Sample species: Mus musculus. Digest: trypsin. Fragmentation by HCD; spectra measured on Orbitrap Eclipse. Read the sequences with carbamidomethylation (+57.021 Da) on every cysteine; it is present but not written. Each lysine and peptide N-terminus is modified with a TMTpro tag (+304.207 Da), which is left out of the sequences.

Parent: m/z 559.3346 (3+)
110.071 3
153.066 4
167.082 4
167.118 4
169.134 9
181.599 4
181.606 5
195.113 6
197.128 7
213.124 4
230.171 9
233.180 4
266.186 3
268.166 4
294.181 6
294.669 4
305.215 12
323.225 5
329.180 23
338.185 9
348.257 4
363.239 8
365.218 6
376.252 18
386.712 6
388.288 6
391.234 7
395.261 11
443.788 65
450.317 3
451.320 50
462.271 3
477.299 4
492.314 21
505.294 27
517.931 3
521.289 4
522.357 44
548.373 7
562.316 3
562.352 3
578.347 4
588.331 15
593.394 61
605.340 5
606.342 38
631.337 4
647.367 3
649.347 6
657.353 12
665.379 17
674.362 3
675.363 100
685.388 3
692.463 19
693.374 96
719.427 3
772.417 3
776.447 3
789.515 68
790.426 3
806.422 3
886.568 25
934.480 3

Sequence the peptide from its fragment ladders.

The precursor at m/z 559.3346 with charge 3+ has a neutral mass of 1674.982 Da.

Starting from water plus a proton (19.018), the y series reads from the C-terminus:
y1 451.320: +432.302 = K(+304.21)
y2 522.357: +71.037 = A
y3 593.394: +71.037 = A
y4 692.463: +99.069 = V
y5 789.515: +97.052 = P
y6 886.568: +97.053 = P
Step from the last y ion to MH+: 789.42 = a gap, left open

We read the b series from the N-terminus, starting from a proton (1.007):
b1 376.252: +375.245 = A with the terminal +304.21
b2 505.294: +129.042 = E
b3 606.342: +101.048 = T
b4 693.374: +87.032 = S
b5 790.426: +97.052 = P

AETSPPPVAAK is the matched peptide, and its calculated mass is 1674.980 Da.

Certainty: 99%
Peak annotations: 675.36 [b4-H2O]; 693.37 [b4]; 789.52 [y5]; 443.79 [y6++]; 593.39 [y3]; 451.32 [y1]; 522.36 [y2]; 606.34 [b3]; 505.29 [b2]; 886.57 [y6]; 492.31 [y7++]; 692.46 [y4]; 376.25 [b1]; 665.38 [a4]; 588.33 [b3-H2O]; 305.22 [intact tag]; 395.26 [y5++]; 169.13 [int(PV-CO)]; 197.13 [int(PV)]; 391.23 [int(PPPV)]; 365.22 [int(PPVA)]; 195.11 [int(PP)]; 294.18 [int(PPV)]; 167.12 [int(PP-CO)]; 348.26 [a1]; 477.30 [a2]; 578.35 [a3]; 268.17 [int(PVA)]; 462.27 [int(PPPVA)]; 772.42 [b5-H2O]; 790.43 [b5]